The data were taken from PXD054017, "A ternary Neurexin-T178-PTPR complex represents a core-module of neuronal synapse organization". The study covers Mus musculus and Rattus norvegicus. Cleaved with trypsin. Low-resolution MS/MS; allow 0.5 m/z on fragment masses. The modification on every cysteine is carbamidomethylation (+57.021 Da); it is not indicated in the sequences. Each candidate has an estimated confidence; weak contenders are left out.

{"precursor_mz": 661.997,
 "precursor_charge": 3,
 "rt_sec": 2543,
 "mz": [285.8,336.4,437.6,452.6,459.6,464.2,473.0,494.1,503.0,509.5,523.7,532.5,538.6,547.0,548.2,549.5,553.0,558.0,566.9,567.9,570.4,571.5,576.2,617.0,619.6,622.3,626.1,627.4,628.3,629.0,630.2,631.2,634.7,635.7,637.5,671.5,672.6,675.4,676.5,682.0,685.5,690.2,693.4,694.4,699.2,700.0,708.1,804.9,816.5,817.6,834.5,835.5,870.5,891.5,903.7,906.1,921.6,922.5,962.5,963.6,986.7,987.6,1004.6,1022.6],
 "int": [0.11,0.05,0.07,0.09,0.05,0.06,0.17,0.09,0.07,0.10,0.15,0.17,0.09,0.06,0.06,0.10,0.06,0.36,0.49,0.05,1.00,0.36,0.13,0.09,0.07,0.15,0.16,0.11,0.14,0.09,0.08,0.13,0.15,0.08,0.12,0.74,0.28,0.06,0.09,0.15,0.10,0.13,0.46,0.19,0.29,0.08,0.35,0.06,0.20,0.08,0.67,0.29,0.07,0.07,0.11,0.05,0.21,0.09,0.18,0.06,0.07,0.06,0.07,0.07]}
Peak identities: [(570.4, "y5"), (671.5, "y6"), (834.5, "y7"), (566.9, "b11-H2O 2+"), (693.4, "b6"), (571.5, "y5 isotope"), (708.1, "b13 2+"), (835.5, "y7 isotope"), (672.6, "y6 isotope"), (921.6, "y8"), (694.4, "b6 isotope"), (962.5, "b9"), (532.5, "b10 2+"), (622.3, "b5"), (682.0, "y13 2+"), (576.2, "b11 2+"), (637.5, "y12-H2O 2+"), (285.8, "y5 2+"), (922.5, "y8 isotope"), (503.0, "y9-H2O 2+"), (1004.6, "y9-H2O"), (891.5, "b8"), (1022.6, "y9"), (675.4, "b6-H2O"), (963.6, "b9 isotope"), (336.4, "y6 2+")]
Sequence: KN(+0.98)NTYAPTATSYTPNLAR - toss-up, 50%; else KNN(+0.98)TYAPTATSYTPNLAR - toss-up, 45%
The doubt is over which residue is modified.
Protein's organism: Mus musculus
Neutral mass: 1982.969 Da